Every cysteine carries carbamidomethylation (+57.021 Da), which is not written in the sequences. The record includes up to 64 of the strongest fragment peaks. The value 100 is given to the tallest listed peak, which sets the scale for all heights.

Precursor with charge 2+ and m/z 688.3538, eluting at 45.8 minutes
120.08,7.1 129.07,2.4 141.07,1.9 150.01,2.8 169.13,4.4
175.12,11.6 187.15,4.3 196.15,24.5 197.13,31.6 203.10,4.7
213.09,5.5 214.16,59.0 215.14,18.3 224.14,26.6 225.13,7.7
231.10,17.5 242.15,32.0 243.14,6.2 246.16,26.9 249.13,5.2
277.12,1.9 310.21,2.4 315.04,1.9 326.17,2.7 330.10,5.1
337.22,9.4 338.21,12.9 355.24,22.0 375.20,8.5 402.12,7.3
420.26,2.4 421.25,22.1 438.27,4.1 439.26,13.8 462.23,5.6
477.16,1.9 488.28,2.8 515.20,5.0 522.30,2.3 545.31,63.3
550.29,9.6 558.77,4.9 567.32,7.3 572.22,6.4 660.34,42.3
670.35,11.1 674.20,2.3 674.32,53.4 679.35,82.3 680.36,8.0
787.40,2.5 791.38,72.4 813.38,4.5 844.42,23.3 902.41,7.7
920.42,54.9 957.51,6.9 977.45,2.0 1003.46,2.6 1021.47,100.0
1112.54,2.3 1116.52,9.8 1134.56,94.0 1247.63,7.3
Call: QLLTEMDGLEAR (confidence 99%)
Modified residues: none
Matched intensity: 78%
Backbone bonds with an ion: 11 of 11
Protein's organism: Homo sapiens
Fragment matches: 175.12 y1 | 246.16 y2 | 375.20 y3 | 488.28 y4 | 545.31 y5 | 660.34 y6 | 791.38 y7 | 920.42 y8 | 1021.47 y9 | 1134.56 y10 | 1247.63 y11 | 242.15 b2 | 355.24 b3 | 902.41 y8-H2O | 1003.46 y9-H2O | 558.77 y10-H2O 2+ | 224.14 b2-H2O | 225.13 b2-NH3 | 337.22 b3-H2O | 338.21 b3-NH3 | 438.27 b4-H2O | 439.26 b4-NH3 | 567.32 b5-H2O | 813.38 b7-H2O | 1112.54 b10-H2O | 214.16 a2 | 679.35 precursor-H2O 2+ | 187.15 internal LT-CO | 197.13 internal LT-H2O | 203.10 internal TE-CO | 213.09 internal TE-H2O | 215.14 internal LT | 231.10 internal TE | 243.14 internal LE

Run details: The sample is from Homo sapiens. The technique used to fragment the peptides was HCD.